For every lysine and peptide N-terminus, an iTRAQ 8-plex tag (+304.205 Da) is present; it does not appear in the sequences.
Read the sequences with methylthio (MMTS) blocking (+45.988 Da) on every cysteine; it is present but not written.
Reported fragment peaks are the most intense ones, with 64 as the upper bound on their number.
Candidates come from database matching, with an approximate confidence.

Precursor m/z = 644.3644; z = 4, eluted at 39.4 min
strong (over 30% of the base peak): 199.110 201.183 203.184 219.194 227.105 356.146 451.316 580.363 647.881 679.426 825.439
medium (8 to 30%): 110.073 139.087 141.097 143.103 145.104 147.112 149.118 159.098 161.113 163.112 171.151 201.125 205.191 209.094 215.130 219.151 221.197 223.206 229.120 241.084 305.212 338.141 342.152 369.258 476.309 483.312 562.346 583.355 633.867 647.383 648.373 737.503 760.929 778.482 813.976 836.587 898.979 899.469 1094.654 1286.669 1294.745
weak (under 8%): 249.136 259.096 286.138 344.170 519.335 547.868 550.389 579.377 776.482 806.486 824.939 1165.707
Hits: {"KVEEAEPEEFVVEK": 0.99}
Modifications: only the fixed ones; Calculated mass: 2573.4357 Da; Matched intensity: 48%; Backbone bonds with an ion: 12 of 13; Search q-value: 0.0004; Source protein: Chromobox protein homolog 3 (CBX3, Q13185); Residues: 21-34
Peaks accounted for: 229.120 is internal-VE, 305.212 is cleaved tag, 356.146 is internal-EPE, 369.258 is b1++, 451.316 is y1+, 483.312 is b3++, 562.346 is y2-H2O+, 580.363 is y2+, 583.355 is b5++, 647.881 is b6++, 679.426 is y3+, 737.503 is b1+, 760.929 is b8++, 825.439 is b9++, 836.587 is b2+, 898.979 is b10++, 1094.654 is b4+, 1165.707 is b5+, 1294.745 is b6+

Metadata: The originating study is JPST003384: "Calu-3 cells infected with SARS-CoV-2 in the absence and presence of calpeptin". Species: Homo sapiens. Recorded for this sample: strain: Calu-3; material: cells. Digested with trypsin. The spectra were recorded on TripleTOF 5600.